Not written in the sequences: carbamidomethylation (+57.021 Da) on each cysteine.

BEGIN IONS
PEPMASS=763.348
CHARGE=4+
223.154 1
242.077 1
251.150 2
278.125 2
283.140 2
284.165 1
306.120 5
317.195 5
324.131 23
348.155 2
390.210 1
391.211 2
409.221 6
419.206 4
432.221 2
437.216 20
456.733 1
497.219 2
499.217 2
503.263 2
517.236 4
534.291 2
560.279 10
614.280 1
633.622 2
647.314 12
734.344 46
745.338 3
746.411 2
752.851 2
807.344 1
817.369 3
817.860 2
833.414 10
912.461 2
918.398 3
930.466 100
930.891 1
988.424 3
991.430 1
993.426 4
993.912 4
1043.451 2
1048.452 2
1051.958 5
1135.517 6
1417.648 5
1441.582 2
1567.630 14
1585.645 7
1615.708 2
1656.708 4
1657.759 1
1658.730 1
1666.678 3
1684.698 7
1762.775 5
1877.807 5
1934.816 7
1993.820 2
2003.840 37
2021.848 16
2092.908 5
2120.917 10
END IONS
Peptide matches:
1. EGHLPDSGEGRPGQSEEDGSVPVSSGADAAR - 99%
Theoretical neutral mass: 3049.3609 Da
Share of listed intensity explained: 79%
Backbone bonds with an ion: 18 of 30
From protein: Metabolite transport protein CsbC (csbC2, A0ABY3ZAZ7)
Taxon: Streptomyces rimosus
Neutral mass: 3049.363 Da
Order not fixed by the main ion series: E1-H3, P5-R11, P12-Q14, A29-R31
Peak identities: HL-CO internal 223.15 | HL internal 251.15 | PGQ internal 283.14 | b3-H2O 306.12 | y3 317.20 | b3 324.13 | a4 409.22 | b4-H2O 419.21 | y4 432.22 | b4 437.22 | y10-H2O 2+ 456.73 | PGQSE internal 499.22 | y5 503.26 | y6 560.28 | y7 647.31 | y8 734.34 | b15 2+ 752.85 | b16 2+ 817.37 | y9 833.41 | y10-H2O 912.46 | y10 930.47 | b18-NH3 2+ 930.89 | b21-H2O 2+ 1051.96 | b11 1135.52 | b14 1417.65 | b16-H2O 1615.71 | b17 1762.78 | b18 1877.81 | b19 1934.82 | b20-H2O 2003.84 | b20 2021.85 | b21 2120.92

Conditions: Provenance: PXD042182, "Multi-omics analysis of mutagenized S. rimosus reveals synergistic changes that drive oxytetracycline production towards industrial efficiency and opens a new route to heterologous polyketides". This sample is of Streptomyces rimosus subsp. rimosus origin. Recorded for this sample: material: cells. Digestion was done with trypsin. Tandem mass spectra were obtained on Q Exactive HF. Fragment peaks have been charge-reduced to 1+ wherever their charge could be determined.